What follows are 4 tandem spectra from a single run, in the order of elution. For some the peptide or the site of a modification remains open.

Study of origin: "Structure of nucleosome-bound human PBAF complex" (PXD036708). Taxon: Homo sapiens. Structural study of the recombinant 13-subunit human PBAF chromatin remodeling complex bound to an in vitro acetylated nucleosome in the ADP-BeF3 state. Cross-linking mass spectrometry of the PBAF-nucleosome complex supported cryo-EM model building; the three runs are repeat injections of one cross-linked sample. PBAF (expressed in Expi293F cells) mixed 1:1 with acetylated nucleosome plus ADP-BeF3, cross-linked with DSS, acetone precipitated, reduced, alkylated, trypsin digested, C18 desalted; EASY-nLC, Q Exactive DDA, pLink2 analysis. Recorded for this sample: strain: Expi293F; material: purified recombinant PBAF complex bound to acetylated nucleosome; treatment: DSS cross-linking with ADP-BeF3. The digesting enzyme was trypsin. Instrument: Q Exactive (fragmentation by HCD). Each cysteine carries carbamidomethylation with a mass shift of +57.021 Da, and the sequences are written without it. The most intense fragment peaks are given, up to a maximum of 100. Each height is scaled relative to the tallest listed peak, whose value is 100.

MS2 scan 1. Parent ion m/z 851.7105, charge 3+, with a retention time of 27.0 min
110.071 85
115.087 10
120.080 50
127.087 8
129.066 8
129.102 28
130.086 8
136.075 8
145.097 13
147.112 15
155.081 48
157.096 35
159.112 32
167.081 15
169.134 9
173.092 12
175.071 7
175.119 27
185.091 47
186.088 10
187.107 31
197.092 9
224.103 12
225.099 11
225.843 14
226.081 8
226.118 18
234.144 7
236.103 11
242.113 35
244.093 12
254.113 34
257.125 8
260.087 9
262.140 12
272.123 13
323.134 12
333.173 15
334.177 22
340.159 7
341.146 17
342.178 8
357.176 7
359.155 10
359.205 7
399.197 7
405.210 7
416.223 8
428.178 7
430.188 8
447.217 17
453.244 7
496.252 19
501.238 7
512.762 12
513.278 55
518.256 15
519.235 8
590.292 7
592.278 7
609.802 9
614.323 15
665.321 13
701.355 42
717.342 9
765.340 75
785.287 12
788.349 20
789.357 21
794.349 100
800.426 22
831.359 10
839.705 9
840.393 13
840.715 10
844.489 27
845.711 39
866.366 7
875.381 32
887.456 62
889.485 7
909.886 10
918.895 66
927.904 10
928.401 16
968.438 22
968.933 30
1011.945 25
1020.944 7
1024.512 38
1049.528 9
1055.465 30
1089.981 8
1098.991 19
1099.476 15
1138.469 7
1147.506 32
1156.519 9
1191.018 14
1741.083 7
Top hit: ATSPSSSVSGDFD[Dehydrated]DGHHSVSTPGPSR - 45% or ATSPSSSVSGDFDD[Dehydrated]GHHSVSTPGPSR - 45%
The peaks do not settle the modification site.
Peak identities under the best match: y24^3+ 794.35 | imm(H) 110.07 | y23^3+ 765.34 | y18^2+ 918.90 | y9 887.46 | y5 513.28 | imm(F) 120.08 | b2-H2O 155.08 | SP internal 185.09 | y7 701.36 | prec-H2O^3+ 845.71 | y10 1024.51 | b3-H2O 242.11 | SP-CO internal 157.10 | SPS-H2O internal 254.11 | y23^2+ 1147.51 | y17^2+ 875.38 | SV-CO internal 159.11 | SV internal 187.11 | y21^2+ 1055.47 | y19^2+ isotope 968.93 | y1 175.12 | y20^2+ 1011.95 | y19^2+ 968.44 | y8 800.43 | y15^2+ 789.36 | y22^2+ 1098.99 | y5-NH3 496.25 | SP-H2O internal 167.08 | y6 614.32 | y24^2+ 1191.02 | a2 145.10 | SPS internal 272.12 | b2 173.09 | y10^2+ 512.76 | HS internal 225.10 | y18-H2O^2+ 909.89 | SPSS internal 359.16 | b8 717.34 | y12^2+ 609.80 | SGD internal 260.09 | y4 416.22 | y3-NH3 342.18 | y22-H2O^2+ 1089.98 | SS internal 175.07 | y17-H2O^2+ 866.37 | y4-NH3 399.20 | y3 359.21 | b4 357.18

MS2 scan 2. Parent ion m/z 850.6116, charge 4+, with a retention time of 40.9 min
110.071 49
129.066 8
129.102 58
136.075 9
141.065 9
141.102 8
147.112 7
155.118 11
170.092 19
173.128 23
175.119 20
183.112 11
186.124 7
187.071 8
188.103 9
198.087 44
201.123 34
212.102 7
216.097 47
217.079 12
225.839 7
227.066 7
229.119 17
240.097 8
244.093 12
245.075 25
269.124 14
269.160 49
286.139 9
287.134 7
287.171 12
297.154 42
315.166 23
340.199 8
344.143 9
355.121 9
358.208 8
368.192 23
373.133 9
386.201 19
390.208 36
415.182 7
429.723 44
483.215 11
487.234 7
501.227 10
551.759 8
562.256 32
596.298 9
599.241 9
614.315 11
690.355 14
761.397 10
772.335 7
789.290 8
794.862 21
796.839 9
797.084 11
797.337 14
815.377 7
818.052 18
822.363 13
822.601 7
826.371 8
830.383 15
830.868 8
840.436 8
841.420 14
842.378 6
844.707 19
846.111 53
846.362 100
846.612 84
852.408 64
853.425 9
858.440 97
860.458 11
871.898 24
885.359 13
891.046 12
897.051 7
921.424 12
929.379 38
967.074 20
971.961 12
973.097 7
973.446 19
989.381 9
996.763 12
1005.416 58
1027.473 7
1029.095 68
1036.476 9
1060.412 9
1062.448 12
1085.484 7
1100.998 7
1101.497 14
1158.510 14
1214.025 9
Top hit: GGTVADLDEQDEETVT[Phospho]AGGKEDEDPAKGDQSR - 98%
Formula: C132H212N39O64P
Peak identities: prec-NH3^4+ 846.36 | y8 858.44 | prec-NH3^4+ isotope 846.61 | y28^3+ 1029.10 | y27^3+ 1005.42 | prec-H2O^4+ 846.11 | b3 216.10 | b3-H2O 198.09 | y8^2+ 429.72 | b4-H2O 297.15 | y25^3+ 929.38 | y3 390.21 | TV internal 201.12 | y5 562.26 | DE internal 245.08 | y17-H3PO4^2+ 871.90 | b4 315.17 | b5-H2O 368.19 | TV-CO internal 173.13 | y15^2+ 794.86 | y26^3+ 967.07 | y1 175.12 | b5 386.20 | DL internal 229.12 | y16^2+ 830.38 | y6 690.36 | y22-H3PO4^2+ 1158.51 | y29^4+ 2nd isotope 797.34 | y8-NH3 841.42 | y21-H3PO4^2+ isotope 1101.50 | y24^3+ 891.05 | y19-H3PO4^2+ 971.96 | y18-H3PO4^2+ 921.42 | QD internal 244.09 | a4 287.17 | b7 614.32 | TV-H2O internal 183.11 | b6-H2O 483.22 | y29^4+ isotope 797.08 | b6 501.23 | y7 761.40 | DLD internal 344.14 | y29^4+ 796.84 | a3 188.10 | DEQ internal 373.13 | VAD internal 286.14 | b7-H2O 596.30 | y20-H3PO4^2+ 1036.48 | AG internal 129.07 | y10^2+ 551.76 | y8-H2O 840.44 | AD internal 187.07 | a5 358.21 | y9^2+ 487.23 | ADLD internal 415.18 | DE-H2O internal 227.07 | y21-H3PO4^2+ 1101.00 | GK internal 186.12

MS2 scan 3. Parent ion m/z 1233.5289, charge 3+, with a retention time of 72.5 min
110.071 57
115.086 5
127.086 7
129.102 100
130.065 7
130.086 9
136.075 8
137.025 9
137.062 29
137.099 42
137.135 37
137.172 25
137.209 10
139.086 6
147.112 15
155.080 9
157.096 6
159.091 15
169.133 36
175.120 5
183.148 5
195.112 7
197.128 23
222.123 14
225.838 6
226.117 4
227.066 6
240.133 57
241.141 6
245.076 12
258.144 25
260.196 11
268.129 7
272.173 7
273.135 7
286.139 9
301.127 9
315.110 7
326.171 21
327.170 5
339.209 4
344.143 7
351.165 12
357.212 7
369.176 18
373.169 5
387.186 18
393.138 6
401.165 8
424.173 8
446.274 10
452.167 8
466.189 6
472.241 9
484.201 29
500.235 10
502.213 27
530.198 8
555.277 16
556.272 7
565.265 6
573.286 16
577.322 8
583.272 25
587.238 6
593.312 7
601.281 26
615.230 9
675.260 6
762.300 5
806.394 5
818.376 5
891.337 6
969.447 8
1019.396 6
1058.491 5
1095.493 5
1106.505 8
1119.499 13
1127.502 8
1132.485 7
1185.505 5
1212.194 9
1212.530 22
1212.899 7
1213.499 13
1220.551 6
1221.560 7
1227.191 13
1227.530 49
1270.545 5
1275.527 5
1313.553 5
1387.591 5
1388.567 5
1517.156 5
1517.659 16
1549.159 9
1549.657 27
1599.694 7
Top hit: EKEDVPVEM[Oxidation]SN[Deamidated]GEPGCHYFEQLHYNDMWLK - 90%
Formula: C162H232N40O54S3
Peak identities: y1-H2O 129.10 | b2-H2O 240.13 | imm(H) 110.07 | prec-H2O^3+ 1227.53 | b4-H2O 484.20 | y25^2+ 1549.66 | b4 502.21 | b5 601.28 | b5-H2O 583.27 | b2 258.14 | y19^2+ 1212.53 | PVE internal 326.17 | b3 387.19 | b3-H2O 369.18 | y25-CH4SO^2+ 1517.66 | a5 573.29 | imm(W) 159.09 | y1 147.11 | y17^2+ 1119.50 | y2 260.20 | y3 446.27 | PGCHY internal 615.23 | prec-CH4SO^3+ 1212.19 | KEDV internal 472.24 | y1-NH3 130.09 | imm(Y) 136.08 | HYND internal 530.20 | PGCH internal 452.17 | y8 1106.51 | y7 969.45 | PGC internal 315.11 | EDV internal 344.14 | YND internal 393.14 | PVEM[Oxidation]SN[Deamidated] internal 675.26 | y21^2+ 1313.55 | PGCHYF internal 762.30 | KED internal 373.17 | b11 1275.53

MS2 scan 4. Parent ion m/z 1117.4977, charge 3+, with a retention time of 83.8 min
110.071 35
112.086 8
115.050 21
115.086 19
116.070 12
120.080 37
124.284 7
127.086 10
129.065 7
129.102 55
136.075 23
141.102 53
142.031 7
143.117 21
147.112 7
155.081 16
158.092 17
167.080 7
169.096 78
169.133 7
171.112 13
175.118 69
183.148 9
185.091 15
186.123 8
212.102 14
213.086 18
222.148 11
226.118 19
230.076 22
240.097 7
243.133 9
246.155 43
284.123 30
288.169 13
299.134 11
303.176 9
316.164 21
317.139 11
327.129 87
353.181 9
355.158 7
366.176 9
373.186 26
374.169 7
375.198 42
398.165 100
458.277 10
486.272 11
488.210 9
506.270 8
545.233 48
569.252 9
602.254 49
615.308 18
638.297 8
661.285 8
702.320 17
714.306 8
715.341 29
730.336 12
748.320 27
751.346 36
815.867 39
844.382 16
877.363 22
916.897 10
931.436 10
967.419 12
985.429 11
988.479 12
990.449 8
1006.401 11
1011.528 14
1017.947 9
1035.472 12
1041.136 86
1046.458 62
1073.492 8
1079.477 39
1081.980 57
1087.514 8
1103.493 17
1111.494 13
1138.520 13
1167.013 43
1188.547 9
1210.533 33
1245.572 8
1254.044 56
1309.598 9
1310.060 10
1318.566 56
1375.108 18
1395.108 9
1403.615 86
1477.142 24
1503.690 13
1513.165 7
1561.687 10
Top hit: [Carbamyl]-ADPAFGLESSGIAGTTSDEPERIEESGNDEAR - 90%
Formula: C136H212N40O59
Peak identities: b4 398.17 | b3 327.13 | y30^3+ 1041.14 | y27^2+ 1403.62 | PA internal 169.10 | y1 175.12 | y19^2+ 1046.46 | y20^2+ 1081.98 | y25^2+ 1318.57 | y24^2+ 1254.04 | PA-CO internal 141.10 | b6 602.25 | b5 545.23 | y2 246.16 | y22^2+ 1167.01 | y3 375.20 | y31^3+ 1079.48 | y14^2+ 815.87 | imm(F) 120.08 | y13^2+ 751.35 | y23^2+ 1210.53 | DPA internal 284.12 | b7 715.34 | y7 748.32 | PAFG internal 373.19 | b2 230.08 | y8 877.36 | b1 115.05 | PAF internal 316.16 | GL-CO internal 143.12 | DP internal 213.09 | PAFGLE internal 615.31 | y26^2+ 1375.11 | y1-NH3 158.09 | b8 844.38 | DP-CO internal 185.09 | y29-H2O^2+ 1503.69 | y21^2+ 1138.52 | prec-H2O^3+ 1111.49 | GL internal 171.11 | y17^2+ 967.42 | y9 1006.40 | a3 299.13 | PAFGL internal 486.27 | y25-NH3^2+ 1310.06 | y16^2+ 916.90 | y18^2+ 1017.95 | b12 1188.55 | y27-NH3^2+ 1395.11 | LE internal 243.13 | y6 661.29 | imm(R-NH3) 112.09 | y11^2+ 638.30 | AG internal 129.07